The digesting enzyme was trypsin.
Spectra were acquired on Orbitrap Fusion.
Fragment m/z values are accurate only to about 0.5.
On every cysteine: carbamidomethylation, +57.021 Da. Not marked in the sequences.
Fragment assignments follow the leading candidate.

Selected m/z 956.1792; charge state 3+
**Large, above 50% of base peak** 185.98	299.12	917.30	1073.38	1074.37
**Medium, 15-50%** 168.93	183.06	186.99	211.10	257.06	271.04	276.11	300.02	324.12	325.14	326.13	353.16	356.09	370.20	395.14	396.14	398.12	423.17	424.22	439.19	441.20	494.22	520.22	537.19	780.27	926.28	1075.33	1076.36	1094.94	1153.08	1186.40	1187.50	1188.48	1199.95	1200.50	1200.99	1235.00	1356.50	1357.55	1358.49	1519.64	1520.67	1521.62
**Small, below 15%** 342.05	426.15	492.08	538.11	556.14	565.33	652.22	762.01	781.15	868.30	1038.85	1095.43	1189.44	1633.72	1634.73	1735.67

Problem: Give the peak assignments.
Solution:
- b_2, 185.98
- b_3, 299.12
- y_9, 1073.38
- y_9 iso1, 1074.37
- y_7, 917.30
- y_12, 1356.50
- y_12 iso1, 1357.55
- y_10, 1186.40
- y_10 iso1, 1187.50
- y_21^2, 1199.95
- y_13, 1519.64
- y_6, 780.27
- b_4, 398.12
- a_4, 370.20
- y_2, 276.11
- a_3, 271.04
- b_2-17, 168.93
- y_9^2, 537.19
- b_18^2, 926.28
- y_19^2, 1094.94
- y_22^2, 1235.00
- a_5, 441.20
- y_5, 652.22
- y_4, 492.08
- y_6 iso1, 781.15

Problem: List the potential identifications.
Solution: ANIVAPILVNQTLYGLLGVHQCSETR
Certainty: near certain

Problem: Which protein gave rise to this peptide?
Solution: Methyl-accepting chemotaxis sensory transducer with GAF sensor (Tery_0715, Q118C6), residues 910 to 935.

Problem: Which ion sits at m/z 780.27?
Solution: m/z: 780.27 | Ion: y_6 | Description: the last 6 residues (QCSETR), charge 1+

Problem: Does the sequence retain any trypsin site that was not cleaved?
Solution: Zero.

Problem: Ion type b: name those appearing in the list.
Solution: b2, b3, b4 and b18.